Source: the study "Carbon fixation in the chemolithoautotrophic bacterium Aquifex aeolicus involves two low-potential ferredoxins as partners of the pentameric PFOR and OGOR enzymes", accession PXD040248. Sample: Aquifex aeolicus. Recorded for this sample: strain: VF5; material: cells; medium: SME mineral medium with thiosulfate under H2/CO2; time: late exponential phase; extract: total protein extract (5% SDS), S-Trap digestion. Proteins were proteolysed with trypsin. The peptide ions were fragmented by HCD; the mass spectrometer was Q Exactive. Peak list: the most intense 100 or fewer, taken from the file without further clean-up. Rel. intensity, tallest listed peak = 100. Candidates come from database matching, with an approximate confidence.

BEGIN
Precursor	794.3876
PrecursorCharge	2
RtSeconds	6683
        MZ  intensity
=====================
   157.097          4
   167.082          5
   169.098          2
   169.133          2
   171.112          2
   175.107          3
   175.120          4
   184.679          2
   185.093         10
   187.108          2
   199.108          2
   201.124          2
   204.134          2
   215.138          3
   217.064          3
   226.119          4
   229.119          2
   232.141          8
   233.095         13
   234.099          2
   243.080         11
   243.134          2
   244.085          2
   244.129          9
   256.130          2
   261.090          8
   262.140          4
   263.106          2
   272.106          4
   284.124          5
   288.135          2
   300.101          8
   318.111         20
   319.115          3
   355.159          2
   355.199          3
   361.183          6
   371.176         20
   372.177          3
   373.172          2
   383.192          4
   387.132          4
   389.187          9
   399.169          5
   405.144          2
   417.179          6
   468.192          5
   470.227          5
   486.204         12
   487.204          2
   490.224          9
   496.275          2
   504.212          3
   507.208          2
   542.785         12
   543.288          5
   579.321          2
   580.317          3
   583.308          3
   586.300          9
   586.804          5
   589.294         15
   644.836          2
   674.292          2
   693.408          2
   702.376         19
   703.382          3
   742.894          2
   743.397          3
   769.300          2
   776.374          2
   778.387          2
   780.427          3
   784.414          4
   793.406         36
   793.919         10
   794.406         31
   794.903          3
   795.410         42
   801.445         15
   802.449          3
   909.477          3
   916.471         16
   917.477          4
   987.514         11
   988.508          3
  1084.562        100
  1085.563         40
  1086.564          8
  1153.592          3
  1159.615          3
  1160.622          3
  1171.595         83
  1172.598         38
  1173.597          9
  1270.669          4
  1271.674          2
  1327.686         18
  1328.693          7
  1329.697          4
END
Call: EMGVSPADVIVEEGR, 0.99
PTMs: none | Backbone bonds with an ion: 13 of 14 | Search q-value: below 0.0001 | Source protein: SoxAX cytochrome complex subunit A (aq_1807, O67673) | Protein positions: 33-47 | Protein's organism: Aquifex aeolicus | Measured neutral mass: 1586.761 Da | Residues whose order the peaks leave open: E1-M2
Annotation: internal GV = 157.097, internal SP-H2O = 167.082, internal PA = 169.098, y1 = 175.120, internal SP = 185.093, internal VS = 187.108, internal VE-CO = 201.124, internal GVS-H2O = 226.119, internal VE = 229.119, y2 = 232.141, a2 = 233.095, a2 iso1 = 234.099, b2-H2O = 243.080, b2-H2O iso1 = 244.085, internal GVS = 244.129, internal SPA = 256.130, b2 = 261.090, internal PAD = 284.124, internal MGV = 288.135, b3-H2O = 300.101, b3 = 318.111, b3 iso1 = 319.115, internal VSPA = 355.199, y3 = 361.183, internal PADV = 383.192, a4 = 389.187, b4-H2O = 399.169, b4 = 417.179, b5-H2O = 486.204, b5-H2O iso1 = 487.204, y4 = 490.224, internal PADVI = 496.275, b5 = 504.212, y10 2+ = 542.785, y10 2+ iso1 = 543.288, y11 2+ = 586.300, y11 2+ iso1 = 586.804, y5 = 589.294, y6 = 702.376, y6 iso1 = 703.382, y7-NH3 = 784.414, y7 = 801.445, y7 iso1 = 802.449, y8 = 916.471, y8 iso1 = 917.477, y9 = 987.514, y10 = 1084.562, y10 iso1 = 1085.563, y10 iso2 = 1086.564, y11-H2O = 1153.592, y11 = 1171.595, y11 iso1 = 1172.598, y11 iso2 = 1173.597, y12 = 1270.669, y12 iso1 = 1271.674, y13 = 1327.686, y13 iso1 = 1328.693, y13 iso2 = 1329.697